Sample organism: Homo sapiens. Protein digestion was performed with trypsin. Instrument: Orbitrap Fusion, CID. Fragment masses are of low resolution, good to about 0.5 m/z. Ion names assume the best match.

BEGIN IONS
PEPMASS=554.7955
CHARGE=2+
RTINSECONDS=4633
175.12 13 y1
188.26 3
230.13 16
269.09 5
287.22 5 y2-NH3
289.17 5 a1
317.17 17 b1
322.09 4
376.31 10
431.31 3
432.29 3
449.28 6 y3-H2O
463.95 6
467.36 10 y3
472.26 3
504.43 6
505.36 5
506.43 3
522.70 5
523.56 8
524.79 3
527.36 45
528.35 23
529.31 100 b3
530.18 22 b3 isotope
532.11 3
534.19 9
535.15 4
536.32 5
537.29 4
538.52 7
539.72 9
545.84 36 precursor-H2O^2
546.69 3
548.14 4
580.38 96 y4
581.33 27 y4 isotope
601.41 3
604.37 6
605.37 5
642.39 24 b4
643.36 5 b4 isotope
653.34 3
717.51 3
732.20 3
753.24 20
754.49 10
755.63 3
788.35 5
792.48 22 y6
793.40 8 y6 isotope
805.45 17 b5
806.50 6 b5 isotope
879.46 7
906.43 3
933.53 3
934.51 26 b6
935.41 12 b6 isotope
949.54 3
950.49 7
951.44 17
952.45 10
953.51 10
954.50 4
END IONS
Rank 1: [+229.1629]-SPDLYER (95%)
Modifications: a TMT 6/10/11-plex tag on the N-terminus | Monoisotopic mass: 1107.5763 Da | Share of listed intensity explained: 59% | Bond coverage: 5 of 6 | Organism: Homo sapiens | Order not shown by the fragments: P2-D3